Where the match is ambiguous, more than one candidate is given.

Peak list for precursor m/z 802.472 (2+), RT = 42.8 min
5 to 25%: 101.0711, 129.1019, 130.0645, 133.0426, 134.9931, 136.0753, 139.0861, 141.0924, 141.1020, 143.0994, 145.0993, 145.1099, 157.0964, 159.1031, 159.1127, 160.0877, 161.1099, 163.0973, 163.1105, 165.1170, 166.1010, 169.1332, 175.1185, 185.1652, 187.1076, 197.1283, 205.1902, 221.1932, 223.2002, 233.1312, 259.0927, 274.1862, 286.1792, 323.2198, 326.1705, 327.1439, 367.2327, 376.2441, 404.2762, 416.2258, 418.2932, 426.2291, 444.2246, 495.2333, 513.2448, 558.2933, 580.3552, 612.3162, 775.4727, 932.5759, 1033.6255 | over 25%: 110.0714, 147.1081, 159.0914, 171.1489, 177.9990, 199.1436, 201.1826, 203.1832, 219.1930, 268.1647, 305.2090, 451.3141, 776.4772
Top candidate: VVSVWTGVPVEK[+304.2054] (0.99)
Explained intensity: 37% | Bond coverage: 7 of 11 | Measured neutral mass: 1602.929 Da | Residues the ladder does not order: V4-W5, G7-V8, P9-V10
Fragment annotation:
  451.3141 y1
  580.3552 y2
  776.4772 y4
  932.5759 y6
  1033.6255 y7
  199.1436 b2
  286.1792 b3
  268.1647 b3-H2O
  367.2327 b4-H2O
  171.1489 a2
  326.1705 PVE internal
  444.2246 VWTG internal
  159.0914 immonium W
  305.2090 tag ion

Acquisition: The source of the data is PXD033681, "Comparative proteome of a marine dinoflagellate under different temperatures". Taxon: Prorocentrum donghaiense. Sample conditions: material: cells; medium: K medium in filtered seawater (30 psu); itraq mix: 19, 22, 25 and 28 °C, two biological replicates each. The digesting enzyme was trypsin. Data were collected with HCD fragmentation on Q Exactive.